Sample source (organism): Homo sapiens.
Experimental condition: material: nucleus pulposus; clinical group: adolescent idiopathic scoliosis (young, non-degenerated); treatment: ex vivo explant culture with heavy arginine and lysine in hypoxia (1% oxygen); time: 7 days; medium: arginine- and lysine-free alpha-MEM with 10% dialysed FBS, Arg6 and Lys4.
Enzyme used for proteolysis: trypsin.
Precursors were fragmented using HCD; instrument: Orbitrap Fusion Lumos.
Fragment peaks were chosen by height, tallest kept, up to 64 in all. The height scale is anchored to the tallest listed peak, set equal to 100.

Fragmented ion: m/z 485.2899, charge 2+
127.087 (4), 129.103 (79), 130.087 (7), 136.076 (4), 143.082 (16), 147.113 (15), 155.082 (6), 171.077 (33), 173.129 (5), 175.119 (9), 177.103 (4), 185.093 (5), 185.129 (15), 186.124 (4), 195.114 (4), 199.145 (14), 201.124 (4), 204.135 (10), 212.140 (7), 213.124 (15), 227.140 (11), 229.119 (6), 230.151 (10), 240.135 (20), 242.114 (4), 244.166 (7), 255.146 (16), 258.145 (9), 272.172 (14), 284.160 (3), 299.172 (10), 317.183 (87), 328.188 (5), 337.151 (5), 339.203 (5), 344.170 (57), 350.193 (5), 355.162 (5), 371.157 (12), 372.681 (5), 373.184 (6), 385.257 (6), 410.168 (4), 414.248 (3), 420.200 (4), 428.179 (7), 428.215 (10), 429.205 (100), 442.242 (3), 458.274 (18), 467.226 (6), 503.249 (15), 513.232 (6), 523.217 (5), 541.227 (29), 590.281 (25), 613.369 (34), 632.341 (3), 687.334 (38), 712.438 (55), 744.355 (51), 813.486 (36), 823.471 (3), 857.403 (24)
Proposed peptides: {"(+57.02)-VTVEVIPR": 0.85, "something unlisted": 0.15}
Elemental formula: C43H76N12O13
Monoisotopic mass: 968.5655 Da
Error: -0.2 ppm
Intensity explained: 28%
Bond coverage: 6 of 7
Species: Bos taurus
Observed mass: 968.565 Da
Ions assigned:
129.103 a1+
712.438 y6+
813.486 y7+
613.369 y5+
240.135 b2-H2O+
255.146 y2-NH3+
272.172 y2+
230.151 a2+
175.119 y1+
258.145 b2+
385.257 y3+
328.188 int(VEV)
339.203 b3-H2O+